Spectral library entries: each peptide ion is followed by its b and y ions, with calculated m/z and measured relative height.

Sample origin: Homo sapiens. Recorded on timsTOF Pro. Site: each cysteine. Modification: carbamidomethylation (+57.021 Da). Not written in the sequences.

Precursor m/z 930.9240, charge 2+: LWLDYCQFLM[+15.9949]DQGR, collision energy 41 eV
1561.6774[17] (y12+)|1448.5933[17] (y11+)|1333.5664[11] (y10+)
1239.5867[13] (b9+)|1170.5031[71] (y9+)|1126.5027[25] (b8+)
1010.4724[23] (y8+)|979.4342[17] (b7+)|882.4138[34] (y7+)
851.3756[19] (b6+)|735.3454[26] (y6+)|691.3450[21] (b5+)
622.2614[62] (y5+)|528.2817[33] (b4+)|475.2260[36] (y4+)
413.2547[21] (b3+)|360.1990[32] (y3+)|300.1707[100] (b2+)

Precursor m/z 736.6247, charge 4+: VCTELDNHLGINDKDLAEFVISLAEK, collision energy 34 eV
1334.7202[8] (y12+)|1252.5990[21] (b11+)|1227.6473[72] (y22++)
1171.1053[16] (y21++)|1106.6093[8] (y10+)|1093.0151[46] (b19++)
1082.4935[21] (b9+)|1056.5704[45] (y19++)|1035.5721[21] (y9+)
1019.4810[41] (b18++)|988.0410[35] (y18++)|954.9597[19] (b17++)
931.4989[45] (y17++)|919.4411[34] (b16++)|906.5295[44] (y8+)
862.8990[46] (b15++)|832.3505[9] (b7+)|805.3856[28] (b14++)
789.4247[19] (y14++)|759.4611[45] (y7+)|731.9112[67] (y13++)
718.3076[25] (b6+)|660.3926[82] (y6+)|603.2807[16] (b5+)
570.2611[27] (b10++)|547.3086[38] (y5+)|490.1966[55] (b4+)
485.2084[22] (b8++)|460.2766[46] (y4+)|453.7684[57] (y8++)
361.1540[53] (b3+)|347.1925[100] (y3+)|276.1554[31] (y2+)
260.1064[68] (b2+)

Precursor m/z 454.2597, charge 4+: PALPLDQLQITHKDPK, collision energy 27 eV
1079.6207[24] (y9+)|966.5367[22] (y8+)|838.4781[18] (y7+)
735.4036[20] (b7+)|725.3940[20] (y6+)|661.8568[22] (y11++)
624.3464[21] (y5+)|607.3450[26] (b6+)|604.3433[47] (y10++)
540.3140[32] (y9++)|492.3181[31] (b5+)|487.2875[35] (y4+)
483.7720[35] (y8++)|379.2340[41] (b4+)|282.1812[55] (b3+)
244.1656[100] (y2+)

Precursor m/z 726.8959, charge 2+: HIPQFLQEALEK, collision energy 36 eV
1202.6416[100] (y10+)|1177.6365[7] (b10+)|993.5153[20] (b8+)
977.5302[20] (y8+)|864.4727[7] (b7+)|830.4618[28] (y7+)
736.4141[8] (b6+)|717.3777[59] (y6+)|589.3192[7] (y5+)
476.2616[16] (b4+)|460.2766[24] (y4+)|251.1503[95] (b2+)

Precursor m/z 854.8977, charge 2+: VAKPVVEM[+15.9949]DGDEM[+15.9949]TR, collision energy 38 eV
1410.5875[57] (y12+)|1313.5348[65] (y11+)|1214.4664[74] (y10+)
1115.3979[52] (y9+)|986.3553[10] (y8+)|985.5023[45] (b9+)
839.3199[23] (y7+)|724.2930[41] (y6+)|723.4399[42] (b7+)
667.2715[74] (y5+)|594.3973[44] (b6+)|552.2446[100] (y4+)
495.3289[12] (b5+)|423.2020[51] (y3+)|299.2078[58] (b3+)

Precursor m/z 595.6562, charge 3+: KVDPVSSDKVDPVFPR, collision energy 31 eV
1246.6426[7] (y11+)|1159.6106[18] (y10+)|1072.5786[16] (y9+)
957.5516[10] (y8+)|956.5048[14] (b9+)|829.4567[8] (y7+)
828.9332[15] (y15++)|828.4098[20] (b8+)|779.3990[30] (y14++)
730.3882[38] (y6+)|721.8856[28] (y13++)|713.3828[16] (b7+)
683.8643[11] (b13++)|673.3591[15] (y12++)|634.3301[22] (b12++)
626.3508[11] (b6+)|623.8250[29] (y11++)|615.3613[100] (y5+)
585.8037[20] (b11++)|539.3188[29] (b5+)|528.2902[13] (b10++)
518.3085[11] (y4+)|479.2794[15] (y8++)|440.2504[5] (b4+)
419.2401[10] (y3+)|343.1976[17] (b3+)|308.1843[24] (y5++)
272.1717[16] (y2+)

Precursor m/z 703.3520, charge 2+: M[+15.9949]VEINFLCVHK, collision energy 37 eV
1159.5929[55] (y9+)|1030.5503[53] (y8+)|917.4662[36] (y7+)
803.4233[48] (y6+)|656.3549[8] (y5+)|603.2807[19] (b5+)
543.2708[19] (y4+)|489.2378[45] (b4+)|383.2401[51] (y3+)
376.1537[100] (b3+)|284.1717[29] (y2+)|247.1111[67] (b2+)